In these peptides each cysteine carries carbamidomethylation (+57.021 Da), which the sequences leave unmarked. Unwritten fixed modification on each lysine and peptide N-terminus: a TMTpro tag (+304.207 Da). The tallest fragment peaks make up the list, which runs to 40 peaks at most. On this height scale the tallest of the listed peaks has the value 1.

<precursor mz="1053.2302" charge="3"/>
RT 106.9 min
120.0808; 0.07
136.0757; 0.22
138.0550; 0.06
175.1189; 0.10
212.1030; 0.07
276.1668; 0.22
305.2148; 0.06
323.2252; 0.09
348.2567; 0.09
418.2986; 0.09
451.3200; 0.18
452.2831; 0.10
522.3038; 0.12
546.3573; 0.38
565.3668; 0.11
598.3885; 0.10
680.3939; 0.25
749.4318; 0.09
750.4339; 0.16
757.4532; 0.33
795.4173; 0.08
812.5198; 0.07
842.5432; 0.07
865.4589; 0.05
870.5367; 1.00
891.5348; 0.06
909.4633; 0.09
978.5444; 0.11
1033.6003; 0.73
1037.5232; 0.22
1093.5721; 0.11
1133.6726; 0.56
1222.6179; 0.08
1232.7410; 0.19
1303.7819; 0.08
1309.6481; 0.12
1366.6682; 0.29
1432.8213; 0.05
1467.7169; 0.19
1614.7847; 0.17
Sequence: LQPNLYVVAELFTGSEDLDNIFVTR
Confidence: 90%
Close rivals: none close
Formula: C138[13C]7H226N32[15N]2O44
Precursor mass error: +0.6 ppm
Source protein: Glycogen debranching enzyme (Agl, A6HVA9)
Taxon: Rattus norvegicus
Precursor neutral mass: 3156.669 Da
Labelled peaks: imm(F) (120.08), imm(Y) (136.08), y1 (175.12), internal PN (212.10), y2 (276.17), whole tag (305.21), b1 (418.30), y4 (522.30), b2 (546.36), y6 (749.43), b4 (757.45), a5 (842.54), b5 (870.54), b6 (1033.60)

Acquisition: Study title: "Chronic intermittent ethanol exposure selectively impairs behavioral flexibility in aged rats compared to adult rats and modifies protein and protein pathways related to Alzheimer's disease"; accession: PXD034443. Species of origin: Rattus norvegicus. Sample conditions: material: hippocampus; time: aged (70 weeks old at start); tmt mix: ethanol gavage and water gavage rats; fraction: 10. Protein cleavage by trypsin. What were the spectra measured on? Q Exactive HF.